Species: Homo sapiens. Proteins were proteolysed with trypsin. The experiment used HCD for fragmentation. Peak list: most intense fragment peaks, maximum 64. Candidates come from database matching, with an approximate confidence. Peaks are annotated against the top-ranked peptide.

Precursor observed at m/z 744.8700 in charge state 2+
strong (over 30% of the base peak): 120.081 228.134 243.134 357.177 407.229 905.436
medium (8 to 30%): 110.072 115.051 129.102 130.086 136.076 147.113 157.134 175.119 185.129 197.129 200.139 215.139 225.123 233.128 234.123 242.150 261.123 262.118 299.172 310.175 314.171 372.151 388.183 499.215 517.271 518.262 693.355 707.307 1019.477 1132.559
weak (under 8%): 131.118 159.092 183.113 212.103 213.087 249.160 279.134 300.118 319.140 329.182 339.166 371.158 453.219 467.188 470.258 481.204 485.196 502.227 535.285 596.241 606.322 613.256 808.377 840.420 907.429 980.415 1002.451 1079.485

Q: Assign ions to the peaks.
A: 147.113 y1 | 310.175 y2 | 407.229 y3 | 535.285 y4 | 606.322 y5 | 693.355 y6 | 808.377 y7 | 905.436 y8 | 453.219 y8^2 | 1019.477 y9 | 1132.559 y10 | 115.051 b1 | 228.134 b2 | 357.177 b3 | 470.258 b4 | 129.102 y1-H2O | 130.086 y1-NH3 | 518.262 y4-NH3 | 1002.451 y9-NH3 | 339.166 b3-H2O | 200.139 a2 | 329.182 a3 | 212.103 internal NP | 213.087 internal PD | 215.139 internal IE-CO | 225.123 internal IE-H2O | 233.128 internal PY-CO | 243.134 internal IE | 261.123 internal PY | 300.118 internal PDS | 371.158 internal PDSA | 499.215 internal PDSAQ | 136.076 imm(Y)

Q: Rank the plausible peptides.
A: [+43.0058]-AIEINPDSAQPYK - 99%